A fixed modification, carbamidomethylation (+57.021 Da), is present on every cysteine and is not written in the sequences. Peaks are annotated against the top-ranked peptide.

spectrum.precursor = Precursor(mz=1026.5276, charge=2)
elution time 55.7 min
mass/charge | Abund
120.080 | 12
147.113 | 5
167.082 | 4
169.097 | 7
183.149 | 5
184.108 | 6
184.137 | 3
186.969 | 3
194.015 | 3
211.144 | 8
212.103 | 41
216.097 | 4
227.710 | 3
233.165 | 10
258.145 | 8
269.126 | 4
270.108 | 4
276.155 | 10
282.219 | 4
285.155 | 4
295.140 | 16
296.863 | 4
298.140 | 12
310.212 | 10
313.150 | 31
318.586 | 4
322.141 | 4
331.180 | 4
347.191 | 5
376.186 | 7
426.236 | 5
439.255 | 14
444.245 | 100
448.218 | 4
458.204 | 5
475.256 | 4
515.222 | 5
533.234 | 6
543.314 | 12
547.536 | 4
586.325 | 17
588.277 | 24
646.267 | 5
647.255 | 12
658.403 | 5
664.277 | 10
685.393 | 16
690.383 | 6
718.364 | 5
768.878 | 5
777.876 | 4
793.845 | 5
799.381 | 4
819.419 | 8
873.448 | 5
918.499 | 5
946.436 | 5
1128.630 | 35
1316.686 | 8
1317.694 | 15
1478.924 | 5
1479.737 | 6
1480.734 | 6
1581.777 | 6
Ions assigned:
m/z 147.113: y1 +K
m/z 276.155: y2 +E
m/z 347.191: y3 +A
m/z 444.245: y4 +P
m/z 543.314: y5 +V
m/z 690.383: y6 +F
m/z 819.419: y7 +E
m/z 918.499: y8 +V
m/z 1128.630: y10 +PL
m/z 1316.686: y12 +GM
m/z 258.145: y2-H2O
m/z 426.236: y4-H2O
m/z 233.165: a2
m/z 295.140: int(PNT-H2O)
m/z 298.140: int(PAE)
m/z 310.212: int(PLV)
m/z 313.150: int(PNT)
m/z 322.141: int(TYG)
m/z 376.186: int(VEF)
m/z 439.255: int(PLVE)
m/z 475.256: int(VEFV)
m/z 533.234: int(PNTYG)
m/z 586.325: int(PLVEF)
m/z 664.277: int(PNTYGM)
m/z 685.393: int(PLVEFV)
m/z 120.080: imm F
Match: LFPNTYGMPLVEFVPAEK [99%]
PTMs: none
Molecular formula: C98H146N20O26S
Theoretical neutral mass: 2051.0438 Da
Explained intensity: 60%
Backbone bonds with an ion: 10 of 17
Measured neutral mass: 2051.041 Da
Order taken from the database: L1-Y6, G7-M8, P9-L10

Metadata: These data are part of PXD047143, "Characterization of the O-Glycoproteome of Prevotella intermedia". The sample analysed here came from Prevotella intermedia ATCC 25611 = DSM 20706. Recorded for this sample: strain: ATCC 25611. Cleaved with trypsin. Source instrument: Orbitrap Fusion Lumos.